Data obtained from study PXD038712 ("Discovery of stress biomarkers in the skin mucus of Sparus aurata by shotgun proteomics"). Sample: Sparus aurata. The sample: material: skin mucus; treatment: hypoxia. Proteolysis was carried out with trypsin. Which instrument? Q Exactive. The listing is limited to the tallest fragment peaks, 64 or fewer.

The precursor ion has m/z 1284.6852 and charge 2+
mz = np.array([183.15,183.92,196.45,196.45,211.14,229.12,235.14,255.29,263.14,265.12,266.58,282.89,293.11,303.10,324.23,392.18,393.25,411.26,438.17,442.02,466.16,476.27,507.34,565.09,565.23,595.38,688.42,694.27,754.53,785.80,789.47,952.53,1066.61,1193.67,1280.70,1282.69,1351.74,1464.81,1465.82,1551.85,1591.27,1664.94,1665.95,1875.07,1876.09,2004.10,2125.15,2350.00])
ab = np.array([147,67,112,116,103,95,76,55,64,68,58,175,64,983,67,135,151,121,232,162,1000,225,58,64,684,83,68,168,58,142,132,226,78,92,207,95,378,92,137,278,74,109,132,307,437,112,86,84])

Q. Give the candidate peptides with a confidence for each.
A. (+42.01)-MEYVEPILSIASQIYTLVETVK
P(correct): 99%

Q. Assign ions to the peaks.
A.
466.16  b3
303.10  b2
565.23  b4
1876.09  y17 M+1
1351.74  y12
1875.07  y17
1551.85  y14
438.17  a3
952.53  y8
476.27  y4
1280.70  y11
694.27  b5
183.15  int(PI-CO)
1465.82  y13 M+1
392.18  int(EYV)
1665.95  y15 M+1
789.47  y7
411.26  int(PILS)
2004.10  y18
1664.94  y15
211.14  int(PI)
229.12  int(VE)
1193.67  y10
1464.81  y13
595.38  int(PILSIA)
235.14  int(YV-CO)
265.12  int(YT)
688.42  y6
324.23  int(PIL)
263.14  int(YV)
293.11  int(EY)

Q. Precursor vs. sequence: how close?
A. A theoretical m/z of 1284.6795 puts the error at +4.4 ppm.

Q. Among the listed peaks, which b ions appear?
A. b2, b3, b4 and b5.

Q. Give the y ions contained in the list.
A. y4, y6, y7, y8, y10, y11, y12, y13, y14, y15, y17 and y18.